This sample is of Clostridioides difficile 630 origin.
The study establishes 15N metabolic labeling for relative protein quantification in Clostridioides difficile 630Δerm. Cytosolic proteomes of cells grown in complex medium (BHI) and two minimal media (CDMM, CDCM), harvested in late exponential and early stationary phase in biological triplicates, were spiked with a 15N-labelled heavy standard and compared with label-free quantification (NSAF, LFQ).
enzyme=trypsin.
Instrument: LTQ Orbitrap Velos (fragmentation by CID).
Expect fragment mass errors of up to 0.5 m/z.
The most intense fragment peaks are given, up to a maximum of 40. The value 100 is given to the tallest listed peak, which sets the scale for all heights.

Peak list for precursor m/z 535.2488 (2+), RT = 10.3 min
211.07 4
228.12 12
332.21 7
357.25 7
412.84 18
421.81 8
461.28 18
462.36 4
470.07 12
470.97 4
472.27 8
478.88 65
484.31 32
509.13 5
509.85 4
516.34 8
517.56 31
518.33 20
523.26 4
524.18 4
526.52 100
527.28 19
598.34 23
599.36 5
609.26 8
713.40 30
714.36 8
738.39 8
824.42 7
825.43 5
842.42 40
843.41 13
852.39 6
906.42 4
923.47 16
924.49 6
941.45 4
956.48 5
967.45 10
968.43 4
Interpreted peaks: parent-H2O(2+) 526.52 | y8(2+) 478.88 | y7 842.42 | y6 713.40 | y5 598.34 | y7-H2O(2+) 412.84 | y4 461.28 | b8 923.47 | y7 isotope 843.41 | b2 228.12 | b6 738.39 | y7(2+) 421.81 | b5 609.26 | b4 472.27 | y6 isotope 714.36 | y3 332.21 | b3 357.25 | b7 852.39 | b8 isotope 924.49 | y8 956.48 | y5 isotope 599.36 | b2-NH3 211.07 | y4 isotope 462.36 | b8-NH3 906.42
Assignment: LNEDHENAK
Conf.: very strong
Mods: none
Monoisotopic mass: 1068.4836 Da
Precursor error: -0.5 ppm
Share of listed intensity explained: 71%
Bond coverage: 8 of 8
Protein's organism: Clostridioides difficile
Order taken from the database: none